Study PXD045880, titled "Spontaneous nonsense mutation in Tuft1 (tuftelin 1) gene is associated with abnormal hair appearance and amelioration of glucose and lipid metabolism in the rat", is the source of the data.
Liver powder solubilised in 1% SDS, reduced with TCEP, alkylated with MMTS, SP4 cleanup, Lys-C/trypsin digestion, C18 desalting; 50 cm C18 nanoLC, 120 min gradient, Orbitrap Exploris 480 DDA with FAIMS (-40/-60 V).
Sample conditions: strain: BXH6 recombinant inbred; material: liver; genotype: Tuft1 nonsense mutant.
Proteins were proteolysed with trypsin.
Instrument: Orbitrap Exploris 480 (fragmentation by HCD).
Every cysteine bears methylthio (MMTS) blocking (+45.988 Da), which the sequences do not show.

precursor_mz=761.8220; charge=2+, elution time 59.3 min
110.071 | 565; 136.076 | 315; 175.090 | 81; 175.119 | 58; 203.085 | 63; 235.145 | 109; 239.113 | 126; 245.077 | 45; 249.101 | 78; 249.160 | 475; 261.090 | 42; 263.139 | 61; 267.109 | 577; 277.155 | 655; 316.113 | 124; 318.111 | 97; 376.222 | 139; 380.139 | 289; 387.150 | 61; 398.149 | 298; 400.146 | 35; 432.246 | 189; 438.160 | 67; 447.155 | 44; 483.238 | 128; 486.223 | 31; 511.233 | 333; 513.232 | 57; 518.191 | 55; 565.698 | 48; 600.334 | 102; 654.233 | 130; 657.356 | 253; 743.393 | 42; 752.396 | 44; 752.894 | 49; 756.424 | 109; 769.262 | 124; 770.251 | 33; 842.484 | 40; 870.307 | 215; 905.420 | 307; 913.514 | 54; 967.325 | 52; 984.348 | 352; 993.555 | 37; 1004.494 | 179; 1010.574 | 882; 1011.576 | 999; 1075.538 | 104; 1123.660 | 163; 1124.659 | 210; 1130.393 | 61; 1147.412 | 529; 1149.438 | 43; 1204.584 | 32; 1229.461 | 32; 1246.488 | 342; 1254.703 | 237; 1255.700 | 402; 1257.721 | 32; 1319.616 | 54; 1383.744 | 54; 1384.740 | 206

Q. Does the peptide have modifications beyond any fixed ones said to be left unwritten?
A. None to report.

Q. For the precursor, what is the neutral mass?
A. Result 1521.629 Da; calc: (m/z − 1.00728) × 2.

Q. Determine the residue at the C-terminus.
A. That is arginine (R).

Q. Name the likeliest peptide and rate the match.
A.
#1 LYVYNTDTDNCR (confident)

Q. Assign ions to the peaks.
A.
136.076  immonium Y
175.119  y1
249.160  a2
277.155  b2
376.222  b3
438.160  y3
565.698  y9-17(2+)
654.233  y5
769.262  y6
870.307  y7
967.325  y8-17
984.348  y8
1130.393  y9-17
1147.412  y9
1229.461  y10-17
1246.488  y10
Probable second peptide in the scan: MADEAVCVGPAPTSK (2+), giving b2 203.085, b3 318.111, y4 432.246, b4 447.155, b5 518.191, y6 600.334, y7 657.356, y8 756.424, y9 905.420, y10 1004.494